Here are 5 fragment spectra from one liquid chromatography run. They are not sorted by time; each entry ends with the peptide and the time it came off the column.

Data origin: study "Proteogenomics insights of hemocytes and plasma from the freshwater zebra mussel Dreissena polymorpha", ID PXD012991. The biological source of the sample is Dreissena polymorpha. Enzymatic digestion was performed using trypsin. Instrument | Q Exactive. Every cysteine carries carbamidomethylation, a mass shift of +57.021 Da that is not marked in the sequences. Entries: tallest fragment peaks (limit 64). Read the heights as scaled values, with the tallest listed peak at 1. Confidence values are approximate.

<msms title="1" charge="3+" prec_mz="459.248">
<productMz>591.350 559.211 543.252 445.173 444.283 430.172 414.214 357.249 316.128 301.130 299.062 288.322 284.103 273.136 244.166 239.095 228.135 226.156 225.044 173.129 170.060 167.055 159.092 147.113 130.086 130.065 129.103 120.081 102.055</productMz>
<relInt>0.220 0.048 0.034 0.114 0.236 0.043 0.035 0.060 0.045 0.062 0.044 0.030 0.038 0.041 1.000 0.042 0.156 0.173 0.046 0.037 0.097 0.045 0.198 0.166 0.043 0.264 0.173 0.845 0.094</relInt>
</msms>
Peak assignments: {"147.113": "y1", "244.166": "y2", "357.249": "y3", "444.283": "y4", "591.350": "y5", "228.135": "b2", "414.214": "b3", "543.252": "b4", "129.103": "y1-H2O", "130.086": "y1-NH3", "226.156": "y2-H2O", "273.136": "internal-NW-CO", "301.130": "internal-NW", "316.128": "internal-WE", "430.172": "internal-NWE", "445.173": "internal-WEE", "559.211": "internal-NWEE", "102.055": "Imm-E", "120.081": "Imm-F", "159.092": "Imm-W"}
Proposed sequence: INWEELFSLPK
Confidence: near certain
Eluted at 85.0 min

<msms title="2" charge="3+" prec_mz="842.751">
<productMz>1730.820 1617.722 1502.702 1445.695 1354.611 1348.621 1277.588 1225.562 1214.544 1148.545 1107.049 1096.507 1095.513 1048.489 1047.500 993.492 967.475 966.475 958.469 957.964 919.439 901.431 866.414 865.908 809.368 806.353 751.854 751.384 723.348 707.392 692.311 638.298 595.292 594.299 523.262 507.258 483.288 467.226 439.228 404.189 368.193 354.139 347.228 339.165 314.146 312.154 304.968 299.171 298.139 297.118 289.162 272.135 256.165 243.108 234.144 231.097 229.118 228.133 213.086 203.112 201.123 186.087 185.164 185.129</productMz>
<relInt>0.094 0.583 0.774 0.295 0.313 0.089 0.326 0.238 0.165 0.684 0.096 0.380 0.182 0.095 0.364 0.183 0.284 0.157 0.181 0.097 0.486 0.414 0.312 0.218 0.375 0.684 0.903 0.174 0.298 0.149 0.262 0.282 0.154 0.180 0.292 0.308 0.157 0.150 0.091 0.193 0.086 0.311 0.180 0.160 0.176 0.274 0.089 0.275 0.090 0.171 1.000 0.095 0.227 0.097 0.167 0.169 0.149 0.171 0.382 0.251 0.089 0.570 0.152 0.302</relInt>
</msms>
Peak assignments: {"289.162": "y2", "404.189": "y3", "692.311": "y5", "806.353": "y6", "919.439": "y7", "1047.500": "y8", "1148.545": "y9", "1277.588": "y10", "1348.621": "y11", "1445.695": "y12", "723.348": "y12²⁺", "1502.702": "y13", "751.854": "y13²⁺", "1617.722": "y14", "809.368": "y14²⁺", "1730.820": "y15", "865.908": "y15²⁺", "901.431": "y16²⁺", "957.964": "y17²⁺", "993.492": "y18²⁺", "1107.049": "y21²⁺", "186.087": "b3", "314.146": "b4", "272.135": "y2-NH3", "297.118": "b4-NH3", "354.139": "b5-NH3", "523.262": "b7-H2O", "594.299": "b8-H2O", "595.292": "b8-NH3", "707.392": "b9-H2O", "185.129": "internal-LA", "201.123": "internal-ID-CO", "228.133": "internal-IN", "229.118": "internal-ID", "243.108": "internal-GQG", "256.165": "internal-ALA", "298.139": "internal-PAE", "299.171": "internal-GGLA", "866.414": "y15²⁺ 13C", "958.469": "y17²⁺ 13C"}
Proposed sequence: GAGQGGLALAIDGPAETQINCKDNR
Confidence: near certain
Probable second peptide in the scan: ETVEEESQIMCLSK (2+, m/z 841.88): b2 231.097, y2 234.144, y3 347.228, y4 507.258, y5 638.298, y6 751.384, y8 966.475, y9 1095.513
Eluted at 56.2 min

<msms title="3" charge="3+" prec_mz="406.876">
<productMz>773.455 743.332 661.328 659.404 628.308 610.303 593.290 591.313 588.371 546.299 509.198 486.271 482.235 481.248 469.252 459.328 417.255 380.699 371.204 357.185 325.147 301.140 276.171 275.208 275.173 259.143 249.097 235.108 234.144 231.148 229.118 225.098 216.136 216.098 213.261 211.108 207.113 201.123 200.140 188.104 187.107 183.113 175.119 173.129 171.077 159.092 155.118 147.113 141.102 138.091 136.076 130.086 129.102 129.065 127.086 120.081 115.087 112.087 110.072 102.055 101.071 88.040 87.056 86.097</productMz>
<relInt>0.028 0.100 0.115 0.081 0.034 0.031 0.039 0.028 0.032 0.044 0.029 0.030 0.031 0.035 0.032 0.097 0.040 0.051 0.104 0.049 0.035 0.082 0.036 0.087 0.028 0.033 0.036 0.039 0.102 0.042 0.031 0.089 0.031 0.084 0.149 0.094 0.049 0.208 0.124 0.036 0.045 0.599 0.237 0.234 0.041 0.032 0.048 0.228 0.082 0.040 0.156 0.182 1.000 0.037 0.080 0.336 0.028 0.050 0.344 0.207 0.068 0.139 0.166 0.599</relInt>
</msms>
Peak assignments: {"147.113": "y1", "234.144": "y2", "371.204": "y3", "628.308": "y5", "743.332": "y6", "276.171": "b2", "591.313": "b5", "129.102": "y1-H2O", "130.086": "y1-NH3", "216.136": "y2-H2O", "481.248": "y4-H2O", "482.235": "y4-NH3", "259.143": "b2-NH3", "86.097": "Imm-L/I", "88.040": "Imm-D", "101.071": "Imm-Q", "102.055": "Imm-E", "110.072": "Imm-H", "120.081": "Imm-F"}
Proposed sequence: KFSLDEQHSK
Confidence: near certain
Eluted at 18.3 min

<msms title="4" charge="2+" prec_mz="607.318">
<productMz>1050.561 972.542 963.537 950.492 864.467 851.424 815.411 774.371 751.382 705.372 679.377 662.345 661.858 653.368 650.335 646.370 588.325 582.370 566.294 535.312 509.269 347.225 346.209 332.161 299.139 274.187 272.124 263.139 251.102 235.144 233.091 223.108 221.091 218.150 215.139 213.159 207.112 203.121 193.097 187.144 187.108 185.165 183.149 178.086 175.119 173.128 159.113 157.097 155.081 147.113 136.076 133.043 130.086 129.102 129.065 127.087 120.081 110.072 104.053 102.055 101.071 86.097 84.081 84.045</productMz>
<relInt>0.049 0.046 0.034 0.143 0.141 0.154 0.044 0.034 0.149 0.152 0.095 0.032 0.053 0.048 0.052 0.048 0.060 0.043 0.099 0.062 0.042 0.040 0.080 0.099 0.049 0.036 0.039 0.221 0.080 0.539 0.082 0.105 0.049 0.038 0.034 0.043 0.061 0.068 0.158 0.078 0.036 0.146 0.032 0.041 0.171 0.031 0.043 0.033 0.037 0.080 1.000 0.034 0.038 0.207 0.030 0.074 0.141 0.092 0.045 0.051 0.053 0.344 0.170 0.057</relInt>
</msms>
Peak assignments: {"147.113": "y1", "347.225": "y3", "535.312": "y5", "650.335": "y6", "751.382": "y7", "864.467": "y8", "963.537": "y9", "1050.561": "y10", "251.102": "b2", "129.102": "y1-H2O", "130.086": "y1-NH3", "233.091": "b2-H2O", "332.161": "b3-H2O", "223.108": "a2", "84.081": "Imm-K-NH3", "86.097": "Imm-L/I", "136.076": "Imm-Y"}
Proposed sequence: YSVLTDTSSLK
Confidence: near certain
Eluted at 49.7 min

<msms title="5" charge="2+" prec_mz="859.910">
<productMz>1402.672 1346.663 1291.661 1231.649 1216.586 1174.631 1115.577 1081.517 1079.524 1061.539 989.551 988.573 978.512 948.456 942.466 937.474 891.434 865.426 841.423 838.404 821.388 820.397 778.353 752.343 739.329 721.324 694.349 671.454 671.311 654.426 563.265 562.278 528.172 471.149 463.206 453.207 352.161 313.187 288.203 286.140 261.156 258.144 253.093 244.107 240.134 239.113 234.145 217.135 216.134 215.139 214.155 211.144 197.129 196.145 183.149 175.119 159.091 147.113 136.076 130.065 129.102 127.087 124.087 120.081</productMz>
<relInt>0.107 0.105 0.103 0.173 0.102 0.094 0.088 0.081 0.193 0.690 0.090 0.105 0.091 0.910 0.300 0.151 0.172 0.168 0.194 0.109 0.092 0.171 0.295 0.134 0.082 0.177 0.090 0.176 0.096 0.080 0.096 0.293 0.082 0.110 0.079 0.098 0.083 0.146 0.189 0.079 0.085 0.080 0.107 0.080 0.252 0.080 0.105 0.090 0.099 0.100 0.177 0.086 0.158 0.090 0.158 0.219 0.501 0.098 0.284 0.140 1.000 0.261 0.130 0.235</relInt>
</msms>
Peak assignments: {"175.119": "y1", "463.206": "y3", "562.278": "y4", "778.353": "y6", "891.434": "y7", "948.456": "y8", "1061.539": "y9", "1174.631": "y10", "1231.649": "y11", "1346.663": "y12", "244.107": "b2", "286.140": "internal-DGL", "159.091": "Imm-W"}
Proposed sequence: WGEDGLLGITDVQCR
Confidence: near certain
Eluted at 77.0 min